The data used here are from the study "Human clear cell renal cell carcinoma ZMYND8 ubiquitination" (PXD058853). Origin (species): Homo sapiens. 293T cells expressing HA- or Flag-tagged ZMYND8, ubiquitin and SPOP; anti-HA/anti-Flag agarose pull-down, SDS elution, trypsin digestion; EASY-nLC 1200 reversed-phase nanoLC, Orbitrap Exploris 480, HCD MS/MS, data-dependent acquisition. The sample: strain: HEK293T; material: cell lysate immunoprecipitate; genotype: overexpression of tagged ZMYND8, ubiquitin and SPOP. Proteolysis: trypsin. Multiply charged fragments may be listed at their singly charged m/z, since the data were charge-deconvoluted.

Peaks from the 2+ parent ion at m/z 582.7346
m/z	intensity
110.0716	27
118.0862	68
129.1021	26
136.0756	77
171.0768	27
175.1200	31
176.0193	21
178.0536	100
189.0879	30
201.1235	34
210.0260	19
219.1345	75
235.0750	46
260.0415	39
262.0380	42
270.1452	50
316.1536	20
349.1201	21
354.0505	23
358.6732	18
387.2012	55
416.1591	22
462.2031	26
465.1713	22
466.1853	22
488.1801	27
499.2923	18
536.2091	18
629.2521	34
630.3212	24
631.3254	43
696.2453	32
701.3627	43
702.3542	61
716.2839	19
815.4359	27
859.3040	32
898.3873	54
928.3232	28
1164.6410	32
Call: DDPHAC[Carbamidomethyl]YSTV - secure
Elemental formula: C48H69N13O19S; Error: -0.6 ppm; Share of listed intensity explained: 34%; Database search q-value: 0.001; Protein: Albumin (ALB, P02769); Residues: 387-396; Observed mass: 1163.455 Da; Specificity: one end was not made by the enzyme; Order not shown by the fragments: D1-H4
What each peak is: 110.0716 -> imm. H | 118.0862 -> y1 | 136.0756 -> imm. Y | 201.1235 -> y2-H2O | 219.1345 -> y2 | 465.1713 -> b4 | 466.1853 -> int PHAC[Carbamidomethyl] | 536.2091 -> b5 | 629.2521 -> y5 | 696.2453 -> b6 | 716.2839 -> int PHAC[Carbamidomethyl]YS | 859.3040 -> b7 | 928.3232 -> b8-H2O